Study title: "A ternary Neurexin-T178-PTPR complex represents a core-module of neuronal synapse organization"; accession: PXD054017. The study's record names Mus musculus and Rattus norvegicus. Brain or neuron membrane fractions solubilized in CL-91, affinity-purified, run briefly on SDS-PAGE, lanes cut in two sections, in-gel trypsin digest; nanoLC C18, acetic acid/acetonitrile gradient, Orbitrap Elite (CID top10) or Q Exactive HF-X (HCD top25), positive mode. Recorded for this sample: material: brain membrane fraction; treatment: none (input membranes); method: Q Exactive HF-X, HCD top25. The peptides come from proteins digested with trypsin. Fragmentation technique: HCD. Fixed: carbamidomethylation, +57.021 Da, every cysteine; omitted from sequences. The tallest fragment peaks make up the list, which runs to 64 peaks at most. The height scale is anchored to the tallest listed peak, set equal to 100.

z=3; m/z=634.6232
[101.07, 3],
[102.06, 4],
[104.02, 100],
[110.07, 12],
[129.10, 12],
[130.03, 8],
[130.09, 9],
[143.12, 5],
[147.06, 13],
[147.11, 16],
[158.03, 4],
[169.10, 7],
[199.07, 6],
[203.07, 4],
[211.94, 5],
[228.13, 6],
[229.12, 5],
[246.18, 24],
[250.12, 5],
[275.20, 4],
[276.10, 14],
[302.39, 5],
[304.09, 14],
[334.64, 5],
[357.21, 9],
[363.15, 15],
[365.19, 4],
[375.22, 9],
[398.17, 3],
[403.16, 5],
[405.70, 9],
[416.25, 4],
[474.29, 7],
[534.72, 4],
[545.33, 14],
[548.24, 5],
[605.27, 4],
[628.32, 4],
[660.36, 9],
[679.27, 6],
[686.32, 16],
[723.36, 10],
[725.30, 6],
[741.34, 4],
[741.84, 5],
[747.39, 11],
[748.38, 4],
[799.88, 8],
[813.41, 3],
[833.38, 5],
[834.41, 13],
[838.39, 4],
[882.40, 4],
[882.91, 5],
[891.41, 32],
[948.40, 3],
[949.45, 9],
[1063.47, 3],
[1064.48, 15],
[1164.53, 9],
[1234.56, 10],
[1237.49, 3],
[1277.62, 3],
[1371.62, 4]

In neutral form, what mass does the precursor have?
1900.848 Da, which is the difference m/z − 1.00728 multiplied by 3.

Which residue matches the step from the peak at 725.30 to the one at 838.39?
The distance between the peaks is 113.09, which fits the residue mass of leucine or isoleucine (L/I), 113.08.

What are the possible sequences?
CE(me)VQHGIDDSSDAVEVK
Confidence: probable, 90%

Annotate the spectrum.
101.07 -> imm. Q | 102.06 -> imm. E | 110.07 -> imm. H | 129.10 -> y1-H2O | 130.09 -> y1-NH3 | 147.11 -> y1 | 203.07 -> int. DS | 228.13 -> int. VQ | 229.12 -> int. ID | 246.18 -> y2 | 276.10 -> a2 | 304.09 -> b2 | 334.64 -> b5²⁺ | 357.21 -> y3-H2O | 363.15 -> b6²⁺ | 365.19 -> y7-H2O²⁺ | 375.22 -> y3 | 403.16 -> b3 | 474.29 -> y4 | 534.72 -> b9²⁺ | 545.33 -> y5 | 660.36 -> y6 | 679.27 -> b12²⁺ | 686.32 -> y13²⁺ | 725.30 -> b6 | 741.34 -> y14-H2O²⁺ | 741.84 -> y14-NH3²⁺ | 747.39 -> y7 | 748.38 -> y7 M+1 | 799.88 -> y15²⁺ | 834.41 -> y8 | 838.39 -> b7 | 949.45 -> y9 | 1064.48 -> y10 | 1234.56 -> y12 | 1371.62 -> y13

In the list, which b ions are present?
b2, b3, b5, b6, b7, b9 and b12.

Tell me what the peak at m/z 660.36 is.
The m/z 660.36 peak is y6, meaning the last 6 residues (DAVEVK), charge 1+.